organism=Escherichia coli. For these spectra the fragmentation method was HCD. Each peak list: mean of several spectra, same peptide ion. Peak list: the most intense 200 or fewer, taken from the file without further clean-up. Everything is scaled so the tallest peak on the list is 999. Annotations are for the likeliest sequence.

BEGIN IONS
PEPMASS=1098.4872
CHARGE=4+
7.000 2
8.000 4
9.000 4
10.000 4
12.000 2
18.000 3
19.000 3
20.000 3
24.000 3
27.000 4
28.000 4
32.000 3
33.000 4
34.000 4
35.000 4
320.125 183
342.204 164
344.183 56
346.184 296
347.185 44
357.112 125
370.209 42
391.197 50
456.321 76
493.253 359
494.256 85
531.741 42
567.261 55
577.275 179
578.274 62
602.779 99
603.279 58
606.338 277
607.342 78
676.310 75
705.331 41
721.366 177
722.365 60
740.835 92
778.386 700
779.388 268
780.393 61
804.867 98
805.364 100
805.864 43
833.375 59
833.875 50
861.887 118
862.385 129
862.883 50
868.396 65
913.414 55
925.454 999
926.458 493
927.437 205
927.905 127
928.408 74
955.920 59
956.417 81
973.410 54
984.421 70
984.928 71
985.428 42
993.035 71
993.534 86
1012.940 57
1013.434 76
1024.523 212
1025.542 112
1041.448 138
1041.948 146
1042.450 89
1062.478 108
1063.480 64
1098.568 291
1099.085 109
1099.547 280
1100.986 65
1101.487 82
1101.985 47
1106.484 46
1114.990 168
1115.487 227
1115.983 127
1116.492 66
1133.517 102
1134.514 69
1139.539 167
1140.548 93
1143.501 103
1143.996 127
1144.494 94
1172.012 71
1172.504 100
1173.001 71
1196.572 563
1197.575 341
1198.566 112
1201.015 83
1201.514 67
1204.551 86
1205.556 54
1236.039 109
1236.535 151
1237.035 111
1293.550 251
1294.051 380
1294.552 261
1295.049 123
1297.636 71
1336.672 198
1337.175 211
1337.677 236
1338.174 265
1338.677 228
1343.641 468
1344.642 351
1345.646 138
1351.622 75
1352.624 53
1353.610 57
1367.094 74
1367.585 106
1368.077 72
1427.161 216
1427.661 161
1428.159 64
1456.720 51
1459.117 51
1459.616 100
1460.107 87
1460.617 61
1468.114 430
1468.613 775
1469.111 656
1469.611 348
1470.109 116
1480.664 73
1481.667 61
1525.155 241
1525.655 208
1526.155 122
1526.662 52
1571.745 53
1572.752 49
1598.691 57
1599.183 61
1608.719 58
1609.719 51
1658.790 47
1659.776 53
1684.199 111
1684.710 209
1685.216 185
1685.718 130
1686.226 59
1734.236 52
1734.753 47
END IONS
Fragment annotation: 346.184 is y4, 493.253 is y5, 606.338 is y6, 721.366 is y7, 778.386 is y8, 925.454 is y9, 1024.523 is y10, 1196.572 is y12, 1343.641 is y13, 1456.720 is y14, 1571.745 is y15, 1658.790 is y16, 577.275 is b5, 705.331 is b6, 868.396 is b7, 1062.478 is b9, 531.741 is b9^2, 1133.517 is b10, 567.261 is b10^2, 1204.551 is b11, 602.779 is b11^2, 1351.622 is b12, 676.310 is b12^2, 1480.664 is b13, 740.835 is b13^2, 1608.719 is b14, 804.867 is b14^2, 833.375 is b15^2, 861.887 is b16^2, 955.920 is b18^2, 984.421 is b19^2, 1012.940 is b20^2, 1041.448 is b21^2, 1114.990 is b22^2, 1143.501 is b23^2, 1172.012 is b24^2, 1236.039 is b26^2, 1293.550 is b27^2, 1367.094 is b28^2, 1468.114 is b30^2, 1459.117 is b30-18^2, 320.125 is internal-FGD, 347.185 is y4 M+1, 494.256 is y5 M+1, 578.274 is b5 M+1, 603.279 is b11^2 M+1, 607.342 is y6 M+1, 722.365 is y7 M+1, 779.388 is y8 M+1, 780.393 is y8 M+2, 805.364 is b14^2 M+1, 805.864 is b14^2 M+2, 833.875 is b15^2 M+1, 862.385 is b16^2 M+1, 862.883 is b16^2 M+2, 926.458 is y9 M+1, 956.417 is b18^2 M+1, 984.928 is b19^2 M+1, 985.428 is b19^2 M+2, 1013.434 is b20^2 M+1, 1025.542 is y10 M+1, 1041.948 is b21^2 M+1, 1042.450 is b21^2 M+2, 1063.480 is b9 M+1, 1115.487 is b22^2 M+1, 1115.983 is b22^2 M+2, 1116.492 is b22^2 M+3, 1134.514 is b10 M+1, 1143.996 is b23^2 M+1, 1144.494 is b23^2 M+2, 1172.504 is b24^2 M+1, 1173.001 is b24^2 M+2, 1197.575 is y12 M+1, 1198.566 is y12 M+2, 1205.556 is b11 M+1, 1236.535 is b26^2 M+1, 1237.035 is b26^2 M+2, 1294.051 is b27^2 M+1, 1294.552 is b27^2 M+2, 1295.049 is b27^2 M+3, 1344.642 is y13 M+1, 1345.646 is y13 M+2, 1352.624 is b12 M+1, 1353.610 is b12 M+2, 1367.585 is b28^2 M+1, 1368.077 is b28^2 M+2, 1459.616 is b30-18^2 M+1, 1460.107 is b30-18^2 M+2, 1460.617 is b30-18^2 M+3, 1468.613 is b30^2 M+1, 1469.111 is b30^2 M+2, 1469.611 is b30^2 M+3, 1481.667 is b13 M+1, 1572.752 is y15 M+1, 1609.719 is b14 M+1, 1659.776 is y16 M+1
Best match: RAAYDQYGHAAFEQGGMGGGGFGGGADFSDIFGDVFGDIFGGGR
Probability: 0.99
Other contenders: none
PTMs: none; Molecular formula: C195H268N54O62S; Calculated monoisotopic mass: 4389.9199 Da; Intensity explained: 72%; From protein: Chaperone protein DnaJ (dnaJ, P08622); Species: Escherichia coli